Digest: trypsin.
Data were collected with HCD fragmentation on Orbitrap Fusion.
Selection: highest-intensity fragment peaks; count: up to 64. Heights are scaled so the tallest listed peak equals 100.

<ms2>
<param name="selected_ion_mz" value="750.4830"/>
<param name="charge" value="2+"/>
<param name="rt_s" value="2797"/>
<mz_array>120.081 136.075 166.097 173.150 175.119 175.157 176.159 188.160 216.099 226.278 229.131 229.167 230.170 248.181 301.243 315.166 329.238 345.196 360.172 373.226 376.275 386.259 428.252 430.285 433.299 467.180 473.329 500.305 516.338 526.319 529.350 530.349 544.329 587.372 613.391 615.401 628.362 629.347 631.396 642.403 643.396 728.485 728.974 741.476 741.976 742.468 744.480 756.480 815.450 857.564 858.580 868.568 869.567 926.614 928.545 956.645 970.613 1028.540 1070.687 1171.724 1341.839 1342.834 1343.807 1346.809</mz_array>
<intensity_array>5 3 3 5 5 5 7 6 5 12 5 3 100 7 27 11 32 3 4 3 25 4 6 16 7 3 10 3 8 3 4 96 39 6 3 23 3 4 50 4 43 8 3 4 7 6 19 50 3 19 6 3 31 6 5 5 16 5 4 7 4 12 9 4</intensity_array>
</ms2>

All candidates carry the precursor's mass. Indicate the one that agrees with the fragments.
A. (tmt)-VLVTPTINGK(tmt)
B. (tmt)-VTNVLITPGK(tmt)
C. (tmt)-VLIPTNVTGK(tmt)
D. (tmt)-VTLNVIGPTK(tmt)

B; (tmt)-VTNVLITPGK(tmt). b and y ion matches: 4 for A, 14 for B, 4 for C and 9 for D.

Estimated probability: 99%
Assigned peaks: int TN at 216.099, intact tag at 230.170, a1 at 301.243, int TNV at 315.166, b1 at 329.238, y1 at 376.275, int TNVL at 428.252, b2 at 430.285, y2 at 433.299, a3 at 516.338, b3-18 at 526.319, y3 at 530.349, b3 at 544.329, y4-18 at 613.391, a4 at 615.401, y4 at 631.396, b4 at 643.396, a5 at 728.485, p-18(2+) at 741.476, y5 at 744.480, b5 at 756.480, y6 at 857.564, b6 at 869.567, b7 at 970.613, y9 at 1171.724